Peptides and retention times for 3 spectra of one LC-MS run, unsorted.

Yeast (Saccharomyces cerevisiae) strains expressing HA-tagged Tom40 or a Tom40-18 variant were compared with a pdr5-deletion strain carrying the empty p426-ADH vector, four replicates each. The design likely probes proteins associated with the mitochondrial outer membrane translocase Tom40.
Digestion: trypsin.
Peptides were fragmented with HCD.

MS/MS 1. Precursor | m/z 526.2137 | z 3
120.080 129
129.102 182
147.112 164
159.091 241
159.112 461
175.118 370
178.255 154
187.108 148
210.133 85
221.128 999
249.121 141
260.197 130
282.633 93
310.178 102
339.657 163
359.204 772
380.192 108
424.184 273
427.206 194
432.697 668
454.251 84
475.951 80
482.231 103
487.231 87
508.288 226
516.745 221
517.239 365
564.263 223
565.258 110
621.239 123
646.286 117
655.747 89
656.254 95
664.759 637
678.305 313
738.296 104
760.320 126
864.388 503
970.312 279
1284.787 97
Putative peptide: TFSNDDHNGDDPSR
How sure: 0.99
Peak labels: 120.080: imm F, 175.118: y1, 221.128: a2, 249.121: b2, 359.204: y3, 621.239: y11^2, 646.286: y6, 655.747: y12-H2O^2, 656.254: y12-NH3^2, 664.759: y12^2, 738.296: y13^2, 760.320: y7
Probable co-eluting peptide: SVWNHHDR (2+, m/z 525.75): 187.108: b2, 427.206: y3, 487.231: b4, 564.263: y4, 678.305: y5, 864.388: y6
RT (min): 42.2

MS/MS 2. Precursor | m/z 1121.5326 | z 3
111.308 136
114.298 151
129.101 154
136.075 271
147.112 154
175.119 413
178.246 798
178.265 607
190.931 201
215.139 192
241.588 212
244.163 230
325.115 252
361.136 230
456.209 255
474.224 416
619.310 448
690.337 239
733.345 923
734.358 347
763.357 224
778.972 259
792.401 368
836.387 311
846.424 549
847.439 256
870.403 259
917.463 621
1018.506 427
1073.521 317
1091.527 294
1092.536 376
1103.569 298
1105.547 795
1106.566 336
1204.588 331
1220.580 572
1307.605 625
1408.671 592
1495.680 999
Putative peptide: SGSEILFDEILSAYENVSTSDSTALNSEIDR
How sure: 0.99
Peak labels: 136.075: imm Y, 175.119: y1, 361.136: b4, 456.209: b5-H2O, 474.224: b5, 619.310: y5, 733.345: y6, 734.358: b7, 846.424: y7, 917.463: y8, 1018.506: y9, 1073.521: b10-H2O, 1091.527: b10, 1092.536: b10 M+1, 1105.547: y10, 1204.588: b11, 1220.580: y11, 1307.605: y12, 1408.671: y13, 1495.680: y14
RT (min): 111.6

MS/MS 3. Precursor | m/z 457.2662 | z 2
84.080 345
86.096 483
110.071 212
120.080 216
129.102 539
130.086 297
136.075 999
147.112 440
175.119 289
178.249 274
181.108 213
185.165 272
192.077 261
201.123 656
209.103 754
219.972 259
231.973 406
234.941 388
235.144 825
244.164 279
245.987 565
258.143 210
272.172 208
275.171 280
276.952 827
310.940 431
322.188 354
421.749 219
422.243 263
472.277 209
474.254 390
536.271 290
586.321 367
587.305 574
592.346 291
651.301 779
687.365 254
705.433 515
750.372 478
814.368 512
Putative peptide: AHLVAFQK
How sure: 0.99
Peak labels: 84.080: imm K-NH3, 86.096: imm L/I, 110.071: imm H, 120.080: imm F, 129.102: y1-H2O, 130.086: y1-NH3, 147.112: y1, 181.108: a2, 209.103: b2, 258.143: y2-NH3, 275.171: y2, 322.188: b3, 421.749: y7^2, 422.243: y3, 592.346: y5, 705.433: y6
RT (min): 58.7